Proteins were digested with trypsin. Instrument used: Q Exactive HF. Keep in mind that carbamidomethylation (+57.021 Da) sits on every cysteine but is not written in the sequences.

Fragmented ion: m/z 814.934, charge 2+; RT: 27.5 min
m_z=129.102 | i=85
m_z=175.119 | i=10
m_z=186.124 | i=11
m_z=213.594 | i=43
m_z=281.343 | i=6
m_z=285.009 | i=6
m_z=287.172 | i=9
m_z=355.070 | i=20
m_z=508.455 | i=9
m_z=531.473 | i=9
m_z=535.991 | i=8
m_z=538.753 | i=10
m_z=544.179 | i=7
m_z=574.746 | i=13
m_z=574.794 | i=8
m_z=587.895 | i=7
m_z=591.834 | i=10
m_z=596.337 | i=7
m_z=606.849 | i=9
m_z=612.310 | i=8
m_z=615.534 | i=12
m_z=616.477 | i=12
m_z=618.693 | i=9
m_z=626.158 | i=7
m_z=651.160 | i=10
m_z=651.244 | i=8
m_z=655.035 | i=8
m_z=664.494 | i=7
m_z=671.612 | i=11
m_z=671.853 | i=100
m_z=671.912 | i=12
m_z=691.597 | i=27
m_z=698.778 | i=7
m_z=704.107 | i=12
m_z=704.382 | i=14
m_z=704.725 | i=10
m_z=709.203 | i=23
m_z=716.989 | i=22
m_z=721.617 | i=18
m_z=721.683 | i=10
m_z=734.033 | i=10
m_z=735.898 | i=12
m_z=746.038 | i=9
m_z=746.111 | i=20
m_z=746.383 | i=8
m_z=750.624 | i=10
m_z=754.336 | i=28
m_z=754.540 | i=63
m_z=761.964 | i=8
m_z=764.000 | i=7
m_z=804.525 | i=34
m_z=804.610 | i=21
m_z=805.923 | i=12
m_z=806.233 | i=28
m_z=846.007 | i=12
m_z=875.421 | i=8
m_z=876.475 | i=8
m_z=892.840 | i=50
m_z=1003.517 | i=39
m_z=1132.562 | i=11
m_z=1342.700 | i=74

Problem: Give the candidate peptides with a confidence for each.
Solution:
  TGKPLEKENQESLR, very high

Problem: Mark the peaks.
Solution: 671.85: y11^2+ | 1342.70: y11 | 1003.52: y8 | 735.90: y12^2+ | 805.92: parent-H2O^2+ | 1132.56: y9 | 175.12: y1 | 287.17: b3 | 746.38: y6 | 875.42: y7

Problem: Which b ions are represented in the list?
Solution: b3.